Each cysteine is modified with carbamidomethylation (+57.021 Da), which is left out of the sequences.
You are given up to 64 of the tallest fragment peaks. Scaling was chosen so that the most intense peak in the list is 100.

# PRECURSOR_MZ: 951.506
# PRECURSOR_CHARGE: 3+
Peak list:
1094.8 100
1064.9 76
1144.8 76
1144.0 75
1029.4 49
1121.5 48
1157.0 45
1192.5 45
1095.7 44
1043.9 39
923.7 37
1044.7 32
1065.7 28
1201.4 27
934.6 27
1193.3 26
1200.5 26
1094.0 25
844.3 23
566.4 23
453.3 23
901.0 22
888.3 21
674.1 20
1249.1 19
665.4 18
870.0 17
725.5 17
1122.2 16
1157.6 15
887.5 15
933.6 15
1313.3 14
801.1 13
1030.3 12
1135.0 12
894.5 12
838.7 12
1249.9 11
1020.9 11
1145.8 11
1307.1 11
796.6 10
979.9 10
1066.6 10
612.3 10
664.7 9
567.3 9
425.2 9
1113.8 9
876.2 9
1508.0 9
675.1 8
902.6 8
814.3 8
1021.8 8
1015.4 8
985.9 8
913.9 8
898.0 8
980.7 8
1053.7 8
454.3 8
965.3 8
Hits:
* VEQIAAIAQELNLLEYHDVLTVNTR	high
Mods: none
Elemental formula: C126H206N34O41
Calculated monoisotopic mass: 2851.5080 Da
Bonds covered: 10 of 24
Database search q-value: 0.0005
From protein: Alpha-actinin, sarcomeric (CGI_10003110, K1RH58)
Precursor neutral mass: 2851.496 Da
Peak annotations:
b4-NH3: 453.3
b4-NH3 iso1: 454.3
b6: 612.3
y11(2+): 674.1
b7: 725.5
b8: 796.6
y14(2+): 844.3
y15(2+): 901.0
y16(2+): 965.3
y17(2+): 1029.4
b10: 1053.7
y18(2+): 1064.9
y19(2+): 1121.5
y20(2+): 1157.0
y21(2+): 1192.5
y22(2+): 1249.1

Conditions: The sample was sourced from Magallana gigas. Experimental condition: material: gill mitochondria; extract: phosphoprotein-enriched mitochondrial proteins. The protein sample was treated with trypsin for digestion. Fragment masses are of low resolution, good to about 0.5 m/z.